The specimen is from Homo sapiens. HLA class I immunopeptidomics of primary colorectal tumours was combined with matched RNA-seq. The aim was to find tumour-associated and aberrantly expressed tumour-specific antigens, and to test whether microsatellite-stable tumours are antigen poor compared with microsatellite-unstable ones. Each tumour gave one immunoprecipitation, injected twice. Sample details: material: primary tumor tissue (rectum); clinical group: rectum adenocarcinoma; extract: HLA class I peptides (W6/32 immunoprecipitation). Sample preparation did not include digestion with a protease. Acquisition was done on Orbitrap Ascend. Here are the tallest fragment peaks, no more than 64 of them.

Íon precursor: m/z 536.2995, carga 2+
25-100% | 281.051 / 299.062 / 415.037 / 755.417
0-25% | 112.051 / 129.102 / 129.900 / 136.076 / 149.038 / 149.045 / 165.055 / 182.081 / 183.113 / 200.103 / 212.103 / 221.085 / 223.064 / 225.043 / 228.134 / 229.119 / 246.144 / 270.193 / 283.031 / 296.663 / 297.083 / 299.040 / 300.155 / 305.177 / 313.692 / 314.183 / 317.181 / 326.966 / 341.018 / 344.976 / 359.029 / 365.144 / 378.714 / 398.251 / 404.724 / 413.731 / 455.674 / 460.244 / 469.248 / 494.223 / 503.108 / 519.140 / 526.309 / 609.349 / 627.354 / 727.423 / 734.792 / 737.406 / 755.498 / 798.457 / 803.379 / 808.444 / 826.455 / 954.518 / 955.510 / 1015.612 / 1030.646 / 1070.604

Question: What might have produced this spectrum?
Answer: RLQQTQAQV
Probability: 99%

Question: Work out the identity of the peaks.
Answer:
246.144 y2 +QV
317.181 y3 +A
270.193 b2 +RL
398.251 b3 +Q
526.309 b4 +Q
627.354 b5 +T
314.183 b5(2+)
755.417 b6 +Q
826.455 b7 +A
413.731 b7(2+)
954.518 b8 +Q
228.134 y2-18
229.119 y2-17
300.155 y3-17
609.349 b5-18
305.177 b5-18(2+)
737.406 b6-18
808.444 b7-18
404.724 b7-18(2+)
469.248 b8-17(2+)
727.423 a6
798.457 a7

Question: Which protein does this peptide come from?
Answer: Vesicle-associated membrane protein 1 (VAMP1, P23763), residues 33 to 41 (not unique: other genes encoding it, 1).

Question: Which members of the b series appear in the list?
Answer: b2, b3, b4, b5, b6, b7 and b8.

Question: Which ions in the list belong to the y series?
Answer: y2 and y3.

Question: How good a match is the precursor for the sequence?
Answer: Calculated m/z 536.2989 implies an error of +1.1 ppm.